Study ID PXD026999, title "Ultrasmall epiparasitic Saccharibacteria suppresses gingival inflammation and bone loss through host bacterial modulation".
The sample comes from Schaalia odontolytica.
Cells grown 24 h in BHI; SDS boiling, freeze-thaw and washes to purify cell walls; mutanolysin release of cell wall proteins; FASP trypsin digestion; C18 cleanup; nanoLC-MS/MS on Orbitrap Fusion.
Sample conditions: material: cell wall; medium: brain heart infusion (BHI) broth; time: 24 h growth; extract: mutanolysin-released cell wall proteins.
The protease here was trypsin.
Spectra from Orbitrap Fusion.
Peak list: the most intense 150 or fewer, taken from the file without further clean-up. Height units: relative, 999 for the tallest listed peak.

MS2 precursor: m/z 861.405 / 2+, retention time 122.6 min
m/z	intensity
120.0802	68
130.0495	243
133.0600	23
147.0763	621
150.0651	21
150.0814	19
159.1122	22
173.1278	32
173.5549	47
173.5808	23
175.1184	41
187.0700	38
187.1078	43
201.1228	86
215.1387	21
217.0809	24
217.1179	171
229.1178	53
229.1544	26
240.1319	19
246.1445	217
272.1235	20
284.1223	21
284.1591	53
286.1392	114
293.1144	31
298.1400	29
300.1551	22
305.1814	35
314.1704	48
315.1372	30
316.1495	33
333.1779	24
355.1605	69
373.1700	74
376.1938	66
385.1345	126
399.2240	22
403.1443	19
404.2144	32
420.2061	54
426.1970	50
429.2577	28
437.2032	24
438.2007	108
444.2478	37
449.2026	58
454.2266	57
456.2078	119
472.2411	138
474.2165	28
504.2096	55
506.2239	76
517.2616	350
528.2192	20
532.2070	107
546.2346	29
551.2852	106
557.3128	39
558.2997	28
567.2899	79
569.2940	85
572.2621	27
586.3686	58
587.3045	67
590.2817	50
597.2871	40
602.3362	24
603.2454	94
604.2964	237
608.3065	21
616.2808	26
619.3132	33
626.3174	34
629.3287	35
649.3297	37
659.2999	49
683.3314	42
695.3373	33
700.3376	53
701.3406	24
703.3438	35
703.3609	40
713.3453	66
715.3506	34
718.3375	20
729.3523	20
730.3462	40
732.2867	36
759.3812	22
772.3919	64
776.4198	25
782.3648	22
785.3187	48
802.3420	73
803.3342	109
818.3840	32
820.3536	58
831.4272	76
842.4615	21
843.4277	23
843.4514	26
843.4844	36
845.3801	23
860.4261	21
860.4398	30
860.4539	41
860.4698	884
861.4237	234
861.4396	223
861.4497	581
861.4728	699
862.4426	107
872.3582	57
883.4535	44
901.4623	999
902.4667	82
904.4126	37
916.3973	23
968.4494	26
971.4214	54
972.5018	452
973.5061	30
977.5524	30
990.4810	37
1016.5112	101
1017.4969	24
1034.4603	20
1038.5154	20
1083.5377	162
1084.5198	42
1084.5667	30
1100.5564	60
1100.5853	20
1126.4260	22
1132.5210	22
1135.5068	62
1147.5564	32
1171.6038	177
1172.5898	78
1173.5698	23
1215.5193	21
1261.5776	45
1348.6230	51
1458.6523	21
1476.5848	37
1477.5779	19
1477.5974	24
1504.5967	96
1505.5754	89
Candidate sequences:
- GDLSTIGSSWQGEASVQ	99%
Calculated mass: 1720.7904 Da
Explained intensity: 18%
Backbone bonds with an ion: 11 of 16
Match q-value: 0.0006
Protein match: ESAT-6-like protein (APY09_04240, A0A0V8RZP9)
Position in protein: 38-54
Protein's organism: Schaalia odontolytica
Precursor neutral mass: 1720.795 Da
Specificity: one end was not made by the enzyme
Residues whose order the peaks leave open: G1-L3, G7-S9, G12-E13
Explained peaks: y1 147.0763 | y2 246.1445 | y3 333.1779 | y4 404.2144 | y6 590.2817 | y7 718.3375 | y8 904.4126 | y11 1135.5068 | b3 286.1392 | b4 373.1700 | b5 474.2165 | b6 587.3045 | b9 818.3840 | b11 1132.5210 | y1-NH3 130.0495 | y2-NH3 229.1178 | y3-NH3 316.1495 | y6-H2O 572.2621 | y7-H2O 700.3376 | b4-H2O 355.1605 | b5-H2O 456.2078 | b6-H2O 569.2940 | b7-H2O 626.3174 | b8-H2O 713.3453 | b15-H2O 1458.6523 | y7-H2O 13C 701.3406